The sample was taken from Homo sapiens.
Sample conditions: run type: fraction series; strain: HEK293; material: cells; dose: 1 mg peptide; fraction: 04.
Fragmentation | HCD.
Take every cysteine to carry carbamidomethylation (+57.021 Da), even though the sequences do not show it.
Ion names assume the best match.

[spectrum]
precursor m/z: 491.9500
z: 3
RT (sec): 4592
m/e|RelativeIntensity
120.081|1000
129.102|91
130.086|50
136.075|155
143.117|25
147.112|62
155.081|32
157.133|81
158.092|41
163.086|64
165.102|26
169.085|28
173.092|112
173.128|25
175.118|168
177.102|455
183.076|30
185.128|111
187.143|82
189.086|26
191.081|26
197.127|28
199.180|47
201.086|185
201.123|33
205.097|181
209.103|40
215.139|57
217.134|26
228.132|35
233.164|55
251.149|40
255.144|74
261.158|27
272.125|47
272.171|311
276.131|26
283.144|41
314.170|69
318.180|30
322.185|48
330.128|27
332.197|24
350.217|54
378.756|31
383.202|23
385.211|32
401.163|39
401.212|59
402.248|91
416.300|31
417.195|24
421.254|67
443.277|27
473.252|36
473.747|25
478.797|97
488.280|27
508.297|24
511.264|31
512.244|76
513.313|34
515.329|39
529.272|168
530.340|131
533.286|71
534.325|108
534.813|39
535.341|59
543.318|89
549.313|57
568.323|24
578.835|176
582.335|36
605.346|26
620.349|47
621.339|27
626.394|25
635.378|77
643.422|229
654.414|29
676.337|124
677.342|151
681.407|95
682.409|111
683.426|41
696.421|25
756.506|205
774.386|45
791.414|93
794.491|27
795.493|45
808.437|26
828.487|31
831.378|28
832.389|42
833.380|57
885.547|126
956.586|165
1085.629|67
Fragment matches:
147.112 → y1
416.300 → y3
530.340 → y4
643.422 → y5
756.506 → y6
378.756 → y6++
885.547 → y7
443.277 → y7++
956.586 → y8
478.797 → y8++
1085.629 → y9
543.318 → y9++
578.835 → y10++
635.378 → y11++
205.097 → b2
318.180 → b3
129.102 → y1-H2O
130.086 → y1-NH3
513.313 → y4-NH3
626.394 → y5-NH3
177.102 → a2
157.133 → int LA-CO
173.092 → int AE-CO
183.076 → int AE-H2O
185.128 → int LA
201.086 → int AE
228.132 → int LN
233.164 → int FL-CO
261.158 → int FL
272.125 → int AEA
314.170 → int LAE
330.128 → int EAE
332.197 → int FLA
401.163 → int AEAE
120.081 → imm. F
Suggested sequence: GFLAEAELLNLRK - confident
Molecular formula: C67H112N18O19
Matched intensity: 53%
Bond coverage: 10 of 12
Organism: Homo sapiens
Observed mass: 1472.828 Da
Residues whose order the peaks leave open: G1-F2, L11-R12
Apparently also in the isolation window: VLHALFLFQEPR, charge 3, m/z 490.61; its peaks: y1 175.118, y2 272.171, b3 350.217, y3 401.212, b4 421.254, y4 529.272, y5 676.337, b6 681.407, b7 794.491